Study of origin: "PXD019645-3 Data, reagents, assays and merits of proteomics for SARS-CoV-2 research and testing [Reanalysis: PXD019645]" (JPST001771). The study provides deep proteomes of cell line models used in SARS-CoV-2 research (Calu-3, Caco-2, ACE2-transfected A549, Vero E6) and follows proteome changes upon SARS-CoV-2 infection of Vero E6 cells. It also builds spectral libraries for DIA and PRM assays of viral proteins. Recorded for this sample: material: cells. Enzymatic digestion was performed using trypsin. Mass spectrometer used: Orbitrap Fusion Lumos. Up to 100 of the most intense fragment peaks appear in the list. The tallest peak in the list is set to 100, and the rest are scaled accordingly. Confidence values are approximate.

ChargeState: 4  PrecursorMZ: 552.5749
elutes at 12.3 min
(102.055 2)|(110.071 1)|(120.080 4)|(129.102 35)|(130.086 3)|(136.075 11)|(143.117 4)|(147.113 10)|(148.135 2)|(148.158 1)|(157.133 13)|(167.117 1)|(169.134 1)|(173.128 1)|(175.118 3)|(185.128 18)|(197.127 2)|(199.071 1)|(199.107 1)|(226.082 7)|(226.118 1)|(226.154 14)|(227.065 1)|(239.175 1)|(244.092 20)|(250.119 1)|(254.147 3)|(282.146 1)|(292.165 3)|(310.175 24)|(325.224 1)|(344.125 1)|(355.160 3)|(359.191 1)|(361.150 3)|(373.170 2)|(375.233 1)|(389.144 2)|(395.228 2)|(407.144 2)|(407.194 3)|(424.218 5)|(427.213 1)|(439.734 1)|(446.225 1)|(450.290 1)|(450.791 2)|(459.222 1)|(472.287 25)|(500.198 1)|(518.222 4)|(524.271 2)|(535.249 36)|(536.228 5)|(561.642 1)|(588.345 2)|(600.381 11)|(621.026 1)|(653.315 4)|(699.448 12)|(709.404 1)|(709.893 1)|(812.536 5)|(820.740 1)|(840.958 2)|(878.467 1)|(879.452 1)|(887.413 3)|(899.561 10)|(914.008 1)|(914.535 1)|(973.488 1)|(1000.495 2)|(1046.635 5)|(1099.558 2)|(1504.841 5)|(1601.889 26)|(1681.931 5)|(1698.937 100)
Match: IAVPKPPSIEEFSIVKPISR
How sure: 99%
Molecular formula: C103H171N25O28
Error: -0.9 ppm
Explained intensity: 55%
Bonds covered: 14 of 19
Neutral mass: 2206.270 Da
Residues the ladder does not order: I1-A2, V3-K5, I9-E10, I18-S19
Assigned peaks:
y15	1698.937
y14	1601.889
y4	472.287
b2	185.128
int. PK	226.154
a2	157.133
y6	699.448
y5	600.381
y8	899.561
y7	812.536
y9	1046.635
y13	1504.841
y15-NH3	1681.931
imm(F)	120.080
int. PPSIEE	653.315
y1	175.118
y10++	588.345
int. PPSI	395.228
y15-H2O++	840.958
imm(E)	102.055
int. VP	197.127
int. PPSIE	524.271
int. VPK	325.224
y8++	450.290
b2-H2O	167.117
int. PPS	282.146
int. VP-CO	169.134
y3	375.233
y12++	709.404